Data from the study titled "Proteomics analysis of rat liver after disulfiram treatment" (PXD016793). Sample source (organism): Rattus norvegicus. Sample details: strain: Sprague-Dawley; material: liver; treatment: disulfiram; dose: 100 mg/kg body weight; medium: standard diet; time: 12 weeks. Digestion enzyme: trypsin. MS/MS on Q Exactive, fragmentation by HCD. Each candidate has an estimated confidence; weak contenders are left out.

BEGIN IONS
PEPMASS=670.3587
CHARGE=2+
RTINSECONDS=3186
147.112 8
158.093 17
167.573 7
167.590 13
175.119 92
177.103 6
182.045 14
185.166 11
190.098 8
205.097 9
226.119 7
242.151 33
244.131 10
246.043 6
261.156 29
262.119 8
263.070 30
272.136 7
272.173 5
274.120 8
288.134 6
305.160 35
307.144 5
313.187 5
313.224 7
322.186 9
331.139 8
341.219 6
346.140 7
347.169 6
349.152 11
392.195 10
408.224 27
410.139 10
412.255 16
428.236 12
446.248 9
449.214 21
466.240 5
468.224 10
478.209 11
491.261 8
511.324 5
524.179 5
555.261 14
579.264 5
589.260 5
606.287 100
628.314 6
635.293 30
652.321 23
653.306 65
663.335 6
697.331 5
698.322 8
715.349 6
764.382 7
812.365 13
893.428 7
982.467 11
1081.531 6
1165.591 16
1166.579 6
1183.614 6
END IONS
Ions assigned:
158.09 → y1-17
175.12 → y1
242.15 → b3
272.14 → y2-18
313.22 → a4
341.22 → b4
412.26 → b5
428.24 → y3-18
446.25 → y3
511.32 → b6
698.32 → y6-17
715.35 → y6
812.37 → y7-17
982.47 → y9-17
1081.53 → y10-17
1165.59 → b12
Call: GALVAVNPGDRDR
Confidence: 0.99
Also possible: n/a
Modified residues: none
Molecular formula: C55H94N20O19
Monoisotopic mass: 1338.7004 Da
Precursor error: +1.8 ppm
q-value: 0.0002
Observed mass: 1338.703 Da
Order not fixed by the main ion series: G1-L3, P8-D10, R11-D12